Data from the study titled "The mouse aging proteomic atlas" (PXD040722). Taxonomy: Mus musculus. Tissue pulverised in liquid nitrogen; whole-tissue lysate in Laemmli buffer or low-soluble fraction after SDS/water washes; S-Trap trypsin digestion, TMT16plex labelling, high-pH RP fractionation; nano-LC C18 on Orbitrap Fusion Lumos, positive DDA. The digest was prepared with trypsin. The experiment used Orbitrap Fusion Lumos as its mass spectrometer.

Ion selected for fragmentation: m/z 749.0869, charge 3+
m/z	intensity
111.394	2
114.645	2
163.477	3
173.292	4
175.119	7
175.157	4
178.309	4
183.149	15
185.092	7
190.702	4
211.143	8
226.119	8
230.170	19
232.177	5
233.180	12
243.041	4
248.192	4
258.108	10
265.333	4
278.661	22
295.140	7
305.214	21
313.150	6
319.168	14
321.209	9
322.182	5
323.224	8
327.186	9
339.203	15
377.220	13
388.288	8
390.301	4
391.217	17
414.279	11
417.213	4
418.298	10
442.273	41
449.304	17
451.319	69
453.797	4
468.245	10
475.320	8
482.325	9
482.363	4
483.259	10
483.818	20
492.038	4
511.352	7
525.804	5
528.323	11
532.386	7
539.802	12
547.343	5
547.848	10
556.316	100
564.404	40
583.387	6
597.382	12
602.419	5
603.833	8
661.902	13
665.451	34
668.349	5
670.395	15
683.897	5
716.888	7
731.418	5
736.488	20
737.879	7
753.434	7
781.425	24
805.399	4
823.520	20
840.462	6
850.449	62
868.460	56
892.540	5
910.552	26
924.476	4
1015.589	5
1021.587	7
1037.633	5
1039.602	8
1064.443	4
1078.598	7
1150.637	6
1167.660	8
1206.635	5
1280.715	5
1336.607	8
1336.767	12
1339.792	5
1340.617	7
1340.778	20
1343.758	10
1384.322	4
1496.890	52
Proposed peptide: (tmtpro)-HNPQSPLQESSATLK(tmtpro)
Confidence in the match: 99%
Modifications: a TMTpro tag on the N-terminus and a TMTpro tag on K15 | Elemental formula: C85[13C]14H163N23[15N]4O31 | Theoretical neutral mass: 2244.2359 Da | Intensity explained: 61% | Bonds covered: 14 of 14 | Protein match: Protein deacetylase HDAC6 (Hdac6, Q9Z2V5) | Protein positions: 17-31 | Taxon: Mus musculus | Order not shown by the fragments: none
Assignments: 556.316 b2; 451.319 y1; 850.449 b5-H2O; 868.460 b5; 442.273 b1; 564.404 y2; 665.451 y3; 910.552 y6; 781.425 b4; 278.661 b2++; 305.214 tag ion; 823.520 y5; 736.488 y4; 391.217 b4++; 183.149 internal-PL-CO; 339.203 internal-PLQ; 539.802 b7++; 414.279 a1; 528.323 a2; 483.259 b6++; 468.245 internal-PLQE; 258.108 internal-QE; 327.186 b3++; 603.833 b8++; 1167.660 y8; 226.119 internal-PQ; 1039.602 y7; 211.143 internal-PL; 1078.598 b7; 295.140 internal-PQS-H2O; 753.434 a4; 1021.587 y7-H2O; 185.092 internal-SP; 313.150 internal-PQS; 1150.637 y8-NH3; 840.462 a5; 892.540 y6-H2O; 668.349 b9++